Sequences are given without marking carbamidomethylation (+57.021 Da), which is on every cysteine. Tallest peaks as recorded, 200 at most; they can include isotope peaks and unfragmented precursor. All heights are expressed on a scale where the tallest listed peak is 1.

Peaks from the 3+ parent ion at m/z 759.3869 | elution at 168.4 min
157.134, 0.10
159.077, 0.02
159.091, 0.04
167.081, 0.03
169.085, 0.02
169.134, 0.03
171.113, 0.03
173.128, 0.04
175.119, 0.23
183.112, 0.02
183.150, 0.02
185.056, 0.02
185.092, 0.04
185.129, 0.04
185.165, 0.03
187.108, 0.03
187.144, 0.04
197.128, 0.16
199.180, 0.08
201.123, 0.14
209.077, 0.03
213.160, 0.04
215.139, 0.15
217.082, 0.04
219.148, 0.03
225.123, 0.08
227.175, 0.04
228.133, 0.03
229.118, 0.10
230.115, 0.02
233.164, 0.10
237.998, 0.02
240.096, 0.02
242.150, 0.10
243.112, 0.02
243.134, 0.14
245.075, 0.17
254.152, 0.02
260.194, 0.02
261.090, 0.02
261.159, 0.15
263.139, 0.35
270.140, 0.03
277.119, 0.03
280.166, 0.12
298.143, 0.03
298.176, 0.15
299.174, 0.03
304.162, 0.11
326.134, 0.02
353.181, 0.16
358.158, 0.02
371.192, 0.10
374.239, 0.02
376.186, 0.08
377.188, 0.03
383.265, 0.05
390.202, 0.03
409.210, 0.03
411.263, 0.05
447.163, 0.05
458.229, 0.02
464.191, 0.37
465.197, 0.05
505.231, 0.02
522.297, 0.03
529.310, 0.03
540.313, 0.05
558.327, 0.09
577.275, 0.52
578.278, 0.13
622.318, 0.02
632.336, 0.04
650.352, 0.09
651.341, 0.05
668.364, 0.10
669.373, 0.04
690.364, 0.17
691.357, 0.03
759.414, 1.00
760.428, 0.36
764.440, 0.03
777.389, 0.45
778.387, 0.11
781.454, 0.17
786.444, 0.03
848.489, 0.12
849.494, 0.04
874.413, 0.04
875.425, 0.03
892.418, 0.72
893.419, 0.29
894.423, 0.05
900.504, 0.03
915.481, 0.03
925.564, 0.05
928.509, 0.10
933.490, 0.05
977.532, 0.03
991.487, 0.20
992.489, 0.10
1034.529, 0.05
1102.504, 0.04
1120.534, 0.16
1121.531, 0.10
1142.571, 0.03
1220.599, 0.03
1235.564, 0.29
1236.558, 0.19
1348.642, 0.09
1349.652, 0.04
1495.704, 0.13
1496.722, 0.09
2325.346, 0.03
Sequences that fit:
#1 ELQPSIIFIDEVDSLLCER (0.99)
PTMs: only the fixed ones | Intensity explained: 66% | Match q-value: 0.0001 | Neutral mass: 2275.139 Da | Order taken from the database: E1-L2, P4-I6
Assignments: 892.418 -> y(7), 577.275 -> y(4), 777.389 -> y(6), 464.191 -> y(3), 893.419 -> y(7) 13C, 1235.564 -> y(10), 175.119 -> y(1), 991.487 -> y(8), 1236.558 -> y(10) 13C, 781.454 -> b(7), 245.075 -> int DE, 690.364 -> y(5), 353.181 -> b(3)-18, 1120.534 -> y(9), 298.176 -> int PSI, 215.139 -> a(2), 261.159 -> int IF, 201.123 -> int SI, 243.134 -> b(2), 578.278 -> y(4) 13C, 1495.704 -> y(12), 280.166 -> int PSI-18, 778.387 -> y(6) 13C, 304.162 -> y(2), 371.192 -> b(3), 928.509 -> b(8), 668.364 -> b(6), 1121.531 -> y(9) 13C, 242.150 -> int LQ, 229.118 -> int ID, 233.164 -> int IF-28, 992.489 -> y(8) 13C, 1348.642 -> y(11), 650.352 -> b(6)-18, 558.327 -> int PSIIF, 225.123 -> b(2)-18, 376.186 -> int FID, 199.180 -> int II-28, 411.263 -> int PSII, 894.423 -> y(7) 13C2, 465.197 -> y(3) 13C, 447.163 -> y(3)-17, 651.341 -> b(6)-17, 217.082 -> int DE-28, 173.128 -> int SI-28, 185.092 -> int PS, 1349.652 -> y(11) 13C, 874.413 -> y(7)-18, 1102.504 -> y(9)-18, 669.373 -> b(6) 13C, 227.175 -> int II, 167.081 -> int PS-18, 377.188 -> int FID 13C, 183.112 -> int SI-18, 505.231 -> int FIDE

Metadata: Origin (species): Mus musculus. Whole brain lysed in RIPA, reduced, alkylated, chloroform/methanol precipitated, LysC/trypsin digested, C18 desalted; nanoLC (nanoACQUITY C18, 180 min gradient) on Q Exactive Plus, data-dependent top-20 HCD, label-free quantification. Recorded for this sample: material: whole brain; genotype: microglia-specific Grb2 knockout (Cx3cr1-Cre Grb2 fl/fl); health: hydrocephalus. Proteolytic enzyme: trypsin. Instrument and fragmentation method: Q Exactive Plus, HCD.